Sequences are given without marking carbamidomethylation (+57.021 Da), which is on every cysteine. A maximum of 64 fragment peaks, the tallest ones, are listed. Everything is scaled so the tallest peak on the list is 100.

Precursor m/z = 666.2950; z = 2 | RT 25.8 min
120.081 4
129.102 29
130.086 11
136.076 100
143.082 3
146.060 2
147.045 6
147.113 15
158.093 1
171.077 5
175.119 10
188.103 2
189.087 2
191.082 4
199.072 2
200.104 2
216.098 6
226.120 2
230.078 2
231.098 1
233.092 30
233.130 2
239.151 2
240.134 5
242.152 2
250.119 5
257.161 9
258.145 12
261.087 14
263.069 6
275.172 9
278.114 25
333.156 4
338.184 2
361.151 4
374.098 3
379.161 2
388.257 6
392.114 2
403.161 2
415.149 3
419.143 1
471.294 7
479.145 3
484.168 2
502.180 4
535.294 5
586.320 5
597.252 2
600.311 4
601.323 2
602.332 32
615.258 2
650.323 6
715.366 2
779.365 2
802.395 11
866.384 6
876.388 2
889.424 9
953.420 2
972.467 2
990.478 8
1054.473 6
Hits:
  YNTSSEDM(+15.99)IQK, probability 99%
PTMs: oxidation on M8; Precursor error: +3.3 ppm; Share of listed intensity explained: 71%; Bond coverage: 9 of 10; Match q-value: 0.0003; Source protein: ribose-phosphate diphosphokinase (prs, Q73J53); Residues: 47-57; Measured neutral mass: 1330.575 Da; Order not shown by the fragments: Y1-N2
Fragment assignments:
mz,ion
136.076,Y immonium
129.102,y1-H2O
278.114,b2
147.113,y1
261.087,b2-NH3
258.145,y2-NH3
802.395,y7-CH4SO
130.086,y1-NH3
275.172,y2
889.424,y8-CH4SO
257.161,y2-H2O
990.478,y9-CH4SO
471.294,y4-CH4SO
650.323,y5
263.069,DM(+15.99) internal
866.384,y7
388.257,y3
216.098,NT internal
1054.473,y9
535.294,y4
250.119,a2
171.077,TS-H2O internal
586.320,y5-CH4SO
361.151,b3-H2O
479.145,SEDM(+15.99) internal
379.161,b3
189.087,TS internal
779.365,y6
953.420,y8
392.114,EDM(+15.99) internal
715.366,y6-CH4SO
242.152,IQ internal
188.103,NT-CO internal
419.143,SSED internal

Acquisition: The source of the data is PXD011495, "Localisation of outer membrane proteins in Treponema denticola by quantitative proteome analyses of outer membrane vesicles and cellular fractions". Sample organism: Treponema denticola ATCC 35405. Recorded for this sample: strain: ATCC 35405. Proteins were cut into peptides with trypsin. MS instrument: Q Exactive | fragmentation: HCD.